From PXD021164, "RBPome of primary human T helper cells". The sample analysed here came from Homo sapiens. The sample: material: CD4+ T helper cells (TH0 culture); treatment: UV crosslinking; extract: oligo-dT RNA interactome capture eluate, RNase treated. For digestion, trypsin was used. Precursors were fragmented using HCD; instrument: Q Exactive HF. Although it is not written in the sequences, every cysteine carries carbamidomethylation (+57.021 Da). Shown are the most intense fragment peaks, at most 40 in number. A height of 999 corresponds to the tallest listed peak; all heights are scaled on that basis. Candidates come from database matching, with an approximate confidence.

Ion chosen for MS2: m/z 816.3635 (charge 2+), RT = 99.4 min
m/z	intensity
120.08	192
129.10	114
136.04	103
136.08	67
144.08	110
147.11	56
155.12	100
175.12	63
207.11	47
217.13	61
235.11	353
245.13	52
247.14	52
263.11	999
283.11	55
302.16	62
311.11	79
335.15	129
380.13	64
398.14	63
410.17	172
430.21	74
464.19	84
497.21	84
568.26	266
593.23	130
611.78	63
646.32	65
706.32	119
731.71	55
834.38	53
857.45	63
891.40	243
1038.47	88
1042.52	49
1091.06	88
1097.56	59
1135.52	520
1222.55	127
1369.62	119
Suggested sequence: VM(+31.99)FSPFGQIEECR
Estimated confidence: high
Runners-up: nothing close
Modified residues: dioxidation on M2
Share of listed intensity explained: 80%
Backbone bonds with an ion: 11 of 12
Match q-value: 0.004
Protein: CUGBP Elav-like family member 2 (CELF2, O95319)
Position in protein: 150-162
Organism: Homo sapiens
Precursor neutral mass: 1630.712 Da
Order taken from the database: V1-M2
Matched peaks: F immonium = 120.08 | y1 = 175.12 | int. PF-CO = 217.13 | a2 = 235.11 | int. PF = 245.13 | b2 = 263.11 | int. M(+31.99)F-CO = 283.11 | int. M(+31.99)F = 311.11 | y2 = 335.15 | int. M(+31.99)FS-H2O = 380.13 | int. M(+31.99)FS = 398.14 | b3 = 410.17 | int. PFGQ = 430.21 | y3 = 464.19 | b4 = 497.21 | y9²⁺ = 568.26 | y4 = 593.23 | y10²⁺ = 611.78 | y5 = 706.32 | y6 = 834.38 | y7 = 891.40 | y8 = 1038.47 | y9 = 1135.52 | y10 = 1222.55 | y11 = 1369.62